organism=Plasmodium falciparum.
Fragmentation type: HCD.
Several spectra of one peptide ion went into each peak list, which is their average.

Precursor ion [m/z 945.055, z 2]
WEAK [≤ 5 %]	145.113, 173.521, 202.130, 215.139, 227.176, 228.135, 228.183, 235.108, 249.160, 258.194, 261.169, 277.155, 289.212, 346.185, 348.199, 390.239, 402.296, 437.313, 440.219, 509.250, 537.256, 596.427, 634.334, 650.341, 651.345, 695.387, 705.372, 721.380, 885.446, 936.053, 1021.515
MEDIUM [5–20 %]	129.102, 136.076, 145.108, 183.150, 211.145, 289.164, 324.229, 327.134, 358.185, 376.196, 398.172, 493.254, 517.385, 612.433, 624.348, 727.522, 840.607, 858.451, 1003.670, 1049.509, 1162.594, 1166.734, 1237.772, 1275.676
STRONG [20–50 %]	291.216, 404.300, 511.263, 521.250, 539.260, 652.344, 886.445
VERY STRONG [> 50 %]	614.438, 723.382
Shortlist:
1. [iTRAQ4plex]-GSSYLAYYLLPLLK[iTRAQ4plex] (confidence 0.99)
Mods: an iTRAQ 4-plex tag on the N-terminus and an iTRAQ 4-plex tag on K14 | Molecular formula: C87[13C]6H145N17[15N]2O22 | Calculated mass: 1888.0954 Da | Matched intensity: 92% | Bonds covered: 13 of 13 | From protein: Glideosome-associated protein 50 (GAP50, Q8I2X3) | Protein positions: 232-245 | Protein's organism: Plasmodium falciparum
Fragment ions:
614.438,y4
723.382,b6
291.216,y1
652.344,b5
539.260,b4
404.300,y2
886.445,b7
511.263,a4
521.250,b4-H2O
727.522,y5
1049.509,b8
136.076,imm(Y)
376.196,b3
624.348,a5
1162.594,b9
358.185,b3-H2O
1003.670,y7
211.145,LP internal
840.607,y6
145.108,whole tag
1166.734,y8
1237.772,y9
398.172,AYY internal
858.451,a7
183.150,LP-CO internal
517.385,y3
324.229,LLP internal
289.164,b2
1275.676,b10
327.134,YY internal
348.199,a3
1021.515,a8
440.219,YYL internal
202.130,b1
936.053,p-H2O^2
705.372,b6-H2O
261.169,a2
277.155,YL internal
634.334,b5-H2O
695.387,a6
235.108,AY internal
249.160,YL-CO internal
596.427,y4-H2O
227.176,LL internal
390.239,YLL internal
437.313,LLPL internal